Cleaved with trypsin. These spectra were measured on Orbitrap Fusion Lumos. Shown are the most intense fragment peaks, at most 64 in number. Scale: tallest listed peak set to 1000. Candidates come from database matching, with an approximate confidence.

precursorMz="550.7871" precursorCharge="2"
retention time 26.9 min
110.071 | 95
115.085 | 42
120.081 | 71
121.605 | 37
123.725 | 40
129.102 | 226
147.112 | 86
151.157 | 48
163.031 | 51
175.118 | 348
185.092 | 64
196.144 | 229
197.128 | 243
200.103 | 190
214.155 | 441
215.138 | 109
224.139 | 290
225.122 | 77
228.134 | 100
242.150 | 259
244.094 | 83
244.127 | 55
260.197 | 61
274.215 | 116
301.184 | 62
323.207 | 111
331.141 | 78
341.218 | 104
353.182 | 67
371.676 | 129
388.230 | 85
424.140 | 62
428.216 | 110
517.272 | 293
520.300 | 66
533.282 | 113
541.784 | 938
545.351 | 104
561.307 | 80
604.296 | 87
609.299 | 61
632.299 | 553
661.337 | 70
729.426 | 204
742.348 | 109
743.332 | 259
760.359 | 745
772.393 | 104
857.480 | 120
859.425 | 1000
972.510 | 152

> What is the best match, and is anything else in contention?
QLVQDENVR
Posterior probability: 0.99

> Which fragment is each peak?
859.425 (y7), 541.784 (p-H2O++), 760.359 (y6), 632.299 (y5), 214.155 (a2), 175.118 (y1), 517.272 (y4), 224.139 (b2-H2O), 242.150 (b2), 743.332 (y6-NH3), 972.510 (y8), 371.676 (y6-H2O++), 323.207 (b3-H2O), 742.348 (y6-H2O), 341.218 (b3), 228.134 (int. VQ), 388.230 (y3), 244.094 (int. QD), 225.122 (b2-NH3)